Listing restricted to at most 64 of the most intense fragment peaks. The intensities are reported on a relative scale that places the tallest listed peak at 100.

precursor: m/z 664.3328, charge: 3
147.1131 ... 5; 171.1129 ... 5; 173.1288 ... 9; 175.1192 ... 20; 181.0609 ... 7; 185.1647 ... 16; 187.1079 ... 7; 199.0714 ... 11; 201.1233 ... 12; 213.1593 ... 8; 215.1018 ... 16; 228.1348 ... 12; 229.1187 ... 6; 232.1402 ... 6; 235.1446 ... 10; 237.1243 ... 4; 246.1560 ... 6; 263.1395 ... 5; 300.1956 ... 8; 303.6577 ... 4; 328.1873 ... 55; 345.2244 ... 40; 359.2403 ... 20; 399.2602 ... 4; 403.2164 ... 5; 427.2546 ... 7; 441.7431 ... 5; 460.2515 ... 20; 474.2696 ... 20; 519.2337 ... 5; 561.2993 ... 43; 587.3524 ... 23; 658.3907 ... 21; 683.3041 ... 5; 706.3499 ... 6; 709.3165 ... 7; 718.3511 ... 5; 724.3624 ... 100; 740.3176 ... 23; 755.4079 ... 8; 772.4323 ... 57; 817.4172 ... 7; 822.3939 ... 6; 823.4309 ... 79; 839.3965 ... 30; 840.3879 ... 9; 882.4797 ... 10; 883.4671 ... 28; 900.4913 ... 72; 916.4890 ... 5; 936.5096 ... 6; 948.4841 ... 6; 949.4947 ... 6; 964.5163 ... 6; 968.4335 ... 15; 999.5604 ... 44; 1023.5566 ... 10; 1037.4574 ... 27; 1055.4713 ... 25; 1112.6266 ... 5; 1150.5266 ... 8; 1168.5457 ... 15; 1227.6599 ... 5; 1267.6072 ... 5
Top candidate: KFEDYGVESIVYTDIGR (confidence 0.99)
Mods: none
Molecular formula: C90H135N21O30
Precursor error: +4.1 ppm
Bond coverage: 12 of 16
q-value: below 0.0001
Measured neutral mass: 1989.977 Da
Ions assigned:
ion	m/z
internal IG	171.1129
internal SI-CO	173.1288
y1	175.1192
internal IV-CO	185.1647
internal SI	201.1233
internal IV	213.1593
internal VE	229.1187
y2	232.1402
internal VY-CO	235.1446
internal VY	263.1395
y3	345.2244
y7-H2O 2+	403.2164
y4	460.2515
b9-H2O 2+	519.2337
y5	561.2993
b5	683.3041
y6-H2O	706.3499
y6	724.3624
b6	740.3176
y7	823.4309
b7	839.3965
y8	936.5096
b8	968.4335
y9	1023.5566
b9-H2O	1037.4574
b9	1055.4713
b10-H2O	1150.5266
b10	1168.5457
b11	1267.6072

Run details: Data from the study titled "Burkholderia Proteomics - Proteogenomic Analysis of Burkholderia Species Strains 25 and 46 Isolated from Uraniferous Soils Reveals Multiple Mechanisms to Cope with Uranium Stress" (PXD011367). Species sampled: Burkholderia sp. H5.7(2011). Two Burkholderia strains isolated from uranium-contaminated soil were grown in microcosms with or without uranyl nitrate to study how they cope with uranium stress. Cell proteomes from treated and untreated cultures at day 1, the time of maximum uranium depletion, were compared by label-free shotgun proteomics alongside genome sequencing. Recorded for this sample: strain: SRS-46; genome: SAMN08567954; material: cells; treatment: untreated (no uranium); dose: 0 µM uranium; time: 1 day; medium: 4 M medium with 0.04% yeast extract. Protease used: trypsin. Measured on Q Exactive.